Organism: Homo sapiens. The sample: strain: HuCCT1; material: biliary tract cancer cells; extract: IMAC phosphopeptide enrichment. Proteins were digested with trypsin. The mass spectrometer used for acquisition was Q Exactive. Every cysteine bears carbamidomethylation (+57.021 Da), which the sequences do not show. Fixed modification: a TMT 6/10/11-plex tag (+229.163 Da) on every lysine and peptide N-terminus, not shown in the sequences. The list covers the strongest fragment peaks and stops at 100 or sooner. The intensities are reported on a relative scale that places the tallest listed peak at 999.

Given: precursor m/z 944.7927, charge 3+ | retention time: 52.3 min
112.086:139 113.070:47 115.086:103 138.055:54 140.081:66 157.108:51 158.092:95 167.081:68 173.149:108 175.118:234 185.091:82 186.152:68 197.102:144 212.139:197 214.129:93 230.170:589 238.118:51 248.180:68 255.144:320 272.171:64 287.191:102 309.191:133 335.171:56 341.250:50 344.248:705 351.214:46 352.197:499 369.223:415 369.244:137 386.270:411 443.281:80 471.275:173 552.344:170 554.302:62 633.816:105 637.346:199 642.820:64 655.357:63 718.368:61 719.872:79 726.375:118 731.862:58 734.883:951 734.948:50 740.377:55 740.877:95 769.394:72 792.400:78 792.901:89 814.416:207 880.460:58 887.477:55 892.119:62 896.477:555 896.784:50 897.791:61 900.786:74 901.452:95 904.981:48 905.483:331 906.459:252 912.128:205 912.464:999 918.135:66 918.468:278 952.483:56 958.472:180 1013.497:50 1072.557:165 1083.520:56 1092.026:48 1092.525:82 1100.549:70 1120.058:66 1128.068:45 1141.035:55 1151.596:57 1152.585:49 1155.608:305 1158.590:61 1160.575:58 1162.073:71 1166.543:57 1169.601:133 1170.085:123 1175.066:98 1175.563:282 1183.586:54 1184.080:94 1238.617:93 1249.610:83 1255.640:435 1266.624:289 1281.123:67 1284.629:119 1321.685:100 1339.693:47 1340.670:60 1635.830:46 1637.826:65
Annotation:
y1 175.118
y2 272.171
y3 369.223
y5 554.302
y7 814.416
y8 901.452
y9 958.472
y11 1158.590
y12 1255.640
y14++ 734.883
y15++ 792.400
y22++ 1092.026
b1 386.270
y1-H2O 157.108
y1-NH3 158.092
y2-NH3 255.144
y3-H2O 351.214
y3-NH3 352.197
y12-NH3 1238.617
y14-NH3++ 726.375
y22-NH3++ 1083.520
y24-H3PO4++ 1175.066
b3-H3PO4 552.344
b10-H3PO4 1151.596
b11-H3PO4 1266.624
b11-H3PO4++ 633.816
b13-H3PO4++ 740.377
b22-H3PO4++ 1183.586
prec-H3PO4+++ 912.128
imm R-NH3 112.086
tag ion 230.170
b13-H3PO4++ iso1 740.877
y15++ iso1 792.901
y22++ iso1 1092.525
b22-H3PO4++ iso1 1184.080
Putative peptide: RPS[Phospho]GTGTGPEDGRPSLGSPYGQPPR, probability 0.60; alternatively RPSGT[Phospho]GTGPEDGRPSLGSPYGQPPR, probability 0.20; alternatively RPSGTGT[Phospho]GPEDGRPSLGSPYGQPPR, probability 0.15
The fragments leave the site open.
Protein match: PDZ and LIM domain protein 4 (PDLIM4, P50479) | Measured neutral mass: 2831.356 Da